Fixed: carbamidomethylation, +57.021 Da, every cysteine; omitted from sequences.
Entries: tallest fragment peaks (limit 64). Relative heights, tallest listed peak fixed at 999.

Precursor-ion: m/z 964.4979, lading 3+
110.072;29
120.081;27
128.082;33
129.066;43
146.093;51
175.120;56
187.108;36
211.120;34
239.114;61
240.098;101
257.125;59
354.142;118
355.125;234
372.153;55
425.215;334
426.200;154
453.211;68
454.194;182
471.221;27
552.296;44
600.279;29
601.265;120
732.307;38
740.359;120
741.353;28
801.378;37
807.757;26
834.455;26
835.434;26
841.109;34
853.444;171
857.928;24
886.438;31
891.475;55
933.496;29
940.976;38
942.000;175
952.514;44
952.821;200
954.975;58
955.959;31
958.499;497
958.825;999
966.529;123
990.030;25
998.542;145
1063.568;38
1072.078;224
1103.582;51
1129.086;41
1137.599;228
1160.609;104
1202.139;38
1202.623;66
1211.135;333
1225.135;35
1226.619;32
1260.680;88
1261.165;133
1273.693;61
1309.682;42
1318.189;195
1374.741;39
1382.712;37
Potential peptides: {"QQDVFMFLTNRHTLGHLLSLDSYR": 0.99}
Modifications: none
Chemical formula: C129H199N37O37S
Calculated mass: 2890.4548 Da
Explained intensity: 82%
Cleavages seen: 18 of 23
Protein's organism: Homo sapiens
Neutral mass: 2890.472 Da
Stretches of unproven order: R11-H12, S19-D21, S22-Y23
Assigned peaks: y1 at 175.120; y3 at 425.215; y6 at 740.359; y7 at 853.444; y8 at 966.529; y9 at 1103.582; y9^2+ at 552.296; y10 at 1160.609; y11 at 1273.693; y12 at 1374.741; y14^2+ at 834.455; y15^2+ at 891.475; y16^2+ at 942.000; y17^2+ at 998.542; y18^2+ at 1072.078; y19^2+ at 1137.599; y20^2+ at 1211.135; y22^2+ at 1318.189; b2 at 257.125; b3 at 372.153; b4 at 471.221; y7-H2O at 835.434; y16-NH3^2+ at 933.496; y17-NH3^2+ at 990.030; y18-NH3^2+ at 1063.568; y19-NH3^2+ at 1129.086; y20-NH3^2+ at 1202.623; b2-H2O at 239.114; b2-NH3 at 240.098; b3-H2O at 354.142; b3-NH3 at 355.125; b4-H2O at 453.211; b4-NH3 at 454.194; b5-H2O at 600.279; b5-NH3 at 601.265; b6-NH3 at 732.307; b13-NH3^2+ at 801.378; b14-NH3^2+ at 857.928; b15-NH3^2+ at 886.438; b21-H2O^2+ at 1225.135; precursor-H2O^3+ at 958.499; precursor-NH3^3+ at 958.825; H immonium at 110.072; F immonium at 120.081

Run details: Species of origin: Homo sapiens. Enzyme: trypsin. Fragment ions were generated by HCD.